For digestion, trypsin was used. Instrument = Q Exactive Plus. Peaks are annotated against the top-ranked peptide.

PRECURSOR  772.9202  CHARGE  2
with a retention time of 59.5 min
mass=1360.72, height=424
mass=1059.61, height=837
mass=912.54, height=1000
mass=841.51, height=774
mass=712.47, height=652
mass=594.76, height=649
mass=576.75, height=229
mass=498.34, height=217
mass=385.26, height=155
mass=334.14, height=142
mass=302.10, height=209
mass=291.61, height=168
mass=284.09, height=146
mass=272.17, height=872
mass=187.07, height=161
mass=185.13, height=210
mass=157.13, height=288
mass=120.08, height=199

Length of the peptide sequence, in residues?
It contains 14 residues.

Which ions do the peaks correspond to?
y2 at 272.17, y3 at 385.26, y4 at 498.34, y6 at 712.47, y7 at 841.51, y8 at 912.54, y9 at 1059.61, y12 at 1360.72, b2 at 185.13, a2 at 157.13, int AD at 187.07, int DGE-H2O at 284.09, int DGE at 302.10, int GEF at 334.14, immonium F at 120.08

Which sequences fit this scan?
#1 LADGEFAETILLPR [99%]

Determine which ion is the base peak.
m/z 912.54 is assigned as y8, that is, the last 8 residues (AETILLPR), charge 1+.

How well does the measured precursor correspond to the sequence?
Theoretical m/z = 772.9196, thus error = +0.8 ppm.

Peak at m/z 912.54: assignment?
The ion observed at m/z 912.54 is y8. It represents the last 8 residues (AETILLPR), charge 1+.

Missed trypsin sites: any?
It has none.